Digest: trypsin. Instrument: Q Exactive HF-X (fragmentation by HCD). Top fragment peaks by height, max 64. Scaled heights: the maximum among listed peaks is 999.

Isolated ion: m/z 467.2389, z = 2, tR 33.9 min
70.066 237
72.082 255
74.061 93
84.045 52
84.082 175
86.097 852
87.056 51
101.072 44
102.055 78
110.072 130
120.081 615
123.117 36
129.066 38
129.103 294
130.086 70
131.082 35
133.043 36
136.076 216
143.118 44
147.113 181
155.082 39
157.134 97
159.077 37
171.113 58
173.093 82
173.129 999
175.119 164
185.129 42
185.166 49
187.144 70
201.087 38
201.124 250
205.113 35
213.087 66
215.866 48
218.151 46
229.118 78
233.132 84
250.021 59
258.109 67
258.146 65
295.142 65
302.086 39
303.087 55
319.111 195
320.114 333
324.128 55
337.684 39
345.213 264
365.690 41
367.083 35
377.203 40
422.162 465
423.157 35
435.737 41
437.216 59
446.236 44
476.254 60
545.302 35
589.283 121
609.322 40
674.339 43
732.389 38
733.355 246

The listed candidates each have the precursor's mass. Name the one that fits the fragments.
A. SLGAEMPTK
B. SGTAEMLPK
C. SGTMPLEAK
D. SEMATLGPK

A: SLGAEMPTK.

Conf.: very strong
Peak assignments: y1 (147.113) | y3 (345.213) | y4 (476.254) | y7 (733.355) | b2 (201.124) | b3 (258.146) | y1-H2O (129.103) | y1-NH3 (130.086) | a2 (173.129) | internal-GAE (258.109) | imm P (70.066) | imm T (74.061) | imm E-H2O (84.045) | imm K-NH3 (84.082) | imm L/I (86.097) | imm E (102.055)